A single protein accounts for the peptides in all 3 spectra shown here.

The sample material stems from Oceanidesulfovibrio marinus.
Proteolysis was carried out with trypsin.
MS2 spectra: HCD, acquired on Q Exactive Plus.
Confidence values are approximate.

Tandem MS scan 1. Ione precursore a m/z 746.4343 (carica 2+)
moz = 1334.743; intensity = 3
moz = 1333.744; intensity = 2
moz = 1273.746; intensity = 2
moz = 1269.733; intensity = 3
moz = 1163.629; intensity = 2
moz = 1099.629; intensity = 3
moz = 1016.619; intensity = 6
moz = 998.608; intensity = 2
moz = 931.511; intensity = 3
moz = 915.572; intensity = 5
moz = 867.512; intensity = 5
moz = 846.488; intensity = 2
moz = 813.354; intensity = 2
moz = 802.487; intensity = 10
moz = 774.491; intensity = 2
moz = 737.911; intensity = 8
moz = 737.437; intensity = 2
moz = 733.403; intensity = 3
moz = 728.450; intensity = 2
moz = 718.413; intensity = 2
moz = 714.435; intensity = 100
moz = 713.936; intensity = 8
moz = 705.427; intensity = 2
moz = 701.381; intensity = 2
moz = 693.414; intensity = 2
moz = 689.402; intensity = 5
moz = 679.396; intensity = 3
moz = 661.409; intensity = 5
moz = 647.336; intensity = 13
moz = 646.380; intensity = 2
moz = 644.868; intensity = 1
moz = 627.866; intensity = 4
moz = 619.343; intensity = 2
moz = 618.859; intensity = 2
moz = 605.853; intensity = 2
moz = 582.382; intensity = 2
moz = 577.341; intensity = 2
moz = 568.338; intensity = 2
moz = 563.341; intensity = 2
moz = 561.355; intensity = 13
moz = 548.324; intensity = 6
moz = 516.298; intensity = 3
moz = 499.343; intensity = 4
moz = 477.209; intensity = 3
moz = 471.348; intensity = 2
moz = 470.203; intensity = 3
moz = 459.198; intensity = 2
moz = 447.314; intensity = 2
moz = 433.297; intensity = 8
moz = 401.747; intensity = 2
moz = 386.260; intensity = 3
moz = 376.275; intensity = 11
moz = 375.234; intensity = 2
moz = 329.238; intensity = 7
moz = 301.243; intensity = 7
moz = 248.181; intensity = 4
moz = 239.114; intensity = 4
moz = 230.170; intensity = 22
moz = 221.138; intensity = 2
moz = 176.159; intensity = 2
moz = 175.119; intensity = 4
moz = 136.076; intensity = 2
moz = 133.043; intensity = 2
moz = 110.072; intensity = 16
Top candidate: [TMT6plex]-VGLM[Oxidation]LGDGQK[TMT6plex]
Confidence in the match: 99%
Runners-up: nothing close
Peak assignments:
230.17 → intact tag
301.24 → a1
329.24 → b1
376.28 → y1
386.26 → b2
471.35 → a3
499.34 → b3
561.36 → y3
582.38 → b4-CH4SO
646.38 → b4
714.44 → parent-CH4SO^2
733.40 → y5
846.49 → y6
867.51 → b7-CH4SO
931.51 → b7
1099.63 → y9-CH4SO
1163.63 → y9

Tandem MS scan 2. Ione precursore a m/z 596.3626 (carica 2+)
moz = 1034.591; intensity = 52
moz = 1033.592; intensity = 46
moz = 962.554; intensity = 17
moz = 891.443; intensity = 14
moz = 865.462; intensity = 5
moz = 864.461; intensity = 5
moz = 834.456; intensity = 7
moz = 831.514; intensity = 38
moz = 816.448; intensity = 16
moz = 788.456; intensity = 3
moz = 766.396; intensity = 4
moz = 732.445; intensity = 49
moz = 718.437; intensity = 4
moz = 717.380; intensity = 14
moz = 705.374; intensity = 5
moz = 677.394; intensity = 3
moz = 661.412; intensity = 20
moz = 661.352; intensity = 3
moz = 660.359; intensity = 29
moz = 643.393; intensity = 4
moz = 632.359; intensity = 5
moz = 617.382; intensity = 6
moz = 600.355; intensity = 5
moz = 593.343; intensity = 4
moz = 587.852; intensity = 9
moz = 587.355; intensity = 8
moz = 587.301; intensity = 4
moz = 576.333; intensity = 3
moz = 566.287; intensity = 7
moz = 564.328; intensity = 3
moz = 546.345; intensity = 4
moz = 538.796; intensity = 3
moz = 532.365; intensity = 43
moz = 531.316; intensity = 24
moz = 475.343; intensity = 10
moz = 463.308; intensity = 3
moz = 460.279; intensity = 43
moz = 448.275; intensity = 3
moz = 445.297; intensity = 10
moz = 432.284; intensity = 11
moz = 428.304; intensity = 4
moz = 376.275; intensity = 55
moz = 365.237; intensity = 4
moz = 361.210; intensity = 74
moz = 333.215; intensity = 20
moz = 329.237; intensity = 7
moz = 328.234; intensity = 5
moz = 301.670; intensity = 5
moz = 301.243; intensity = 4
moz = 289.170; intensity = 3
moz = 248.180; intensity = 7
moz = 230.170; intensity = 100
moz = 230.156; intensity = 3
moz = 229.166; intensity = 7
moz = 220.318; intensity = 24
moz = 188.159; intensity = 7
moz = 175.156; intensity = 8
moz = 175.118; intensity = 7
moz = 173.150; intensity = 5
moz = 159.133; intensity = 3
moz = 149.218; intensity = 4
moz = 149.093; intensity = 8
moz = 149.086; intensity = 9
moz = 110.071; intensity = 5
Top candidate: [TMT6plex]-MVAEGVK[TMT6plex]
Confidence in the match: 99%
Runners-up: nothing close
Peak assignments:
230.17 → intact tag
333.22 → a1
361.21 → b1
376.28 → y1
432.28 → a2
460.28 → b2
475.34 → y2
531.32 → b3
532.37 → y3
587.36 → parent-H2O^2
587.85 → parent-NH3^2
632.36 → a4
643.39 → y4-H2O
660.36 → b4
661.41 → y4
717.38 → b5
732.45 → y5
788.46 → a6
816.45 → b6
831.51 → y6

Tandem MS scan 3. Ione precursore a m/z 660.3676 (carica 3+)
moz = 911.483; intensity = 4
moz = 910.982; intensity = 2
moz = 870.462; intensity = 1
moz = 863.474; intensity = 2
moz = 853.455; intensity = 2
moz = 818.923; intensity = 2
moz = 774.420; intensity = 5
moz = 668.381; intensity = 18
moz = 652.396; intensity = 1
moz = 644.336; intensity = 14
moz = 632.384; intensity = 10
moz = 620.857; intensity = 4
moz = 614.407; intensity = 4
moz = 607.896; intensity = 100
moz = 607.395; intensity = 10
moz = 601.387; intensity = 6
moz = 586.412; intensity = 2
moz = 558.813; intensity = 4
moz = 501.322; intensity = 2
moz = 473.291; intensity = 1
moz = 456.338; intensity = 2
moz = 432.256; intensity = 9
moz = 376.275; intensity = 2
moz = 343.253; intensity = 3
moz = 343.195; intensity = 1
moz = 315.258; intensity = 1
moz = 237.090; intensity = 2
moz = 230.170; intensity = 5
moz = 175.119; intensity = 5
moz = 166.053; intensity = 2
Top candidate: [TMT6plex]-ILYEDK[TMT6plex]DPDSAVR
Confidence in the match: 99%
Runners-up: nothing close
Peak assignments:
175.12 → y1
230.17 → intact tag
315.26 → a1
343.25 → b1
432.26 → y4
456.34 → b2
558.81 → y8^2
601.39 → b3-H2O
644.34 → y6
668.38 → b7^2
774.42 → b9^2
818.92 → y12^2
853.46 → b11^2
863.47 → b5

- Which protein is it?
  Glycerol-3-phosphate dehydrogenase [NAD(P)+] (gpsA, A0ABX6NHU0).

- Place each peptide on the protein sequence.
  VGLMLGDGQK (258-267), MVAEGVK (277-283), ILYEDKDPDSAVR (308-320).

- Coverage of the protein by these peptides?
  30 of 330 residues covered (9%).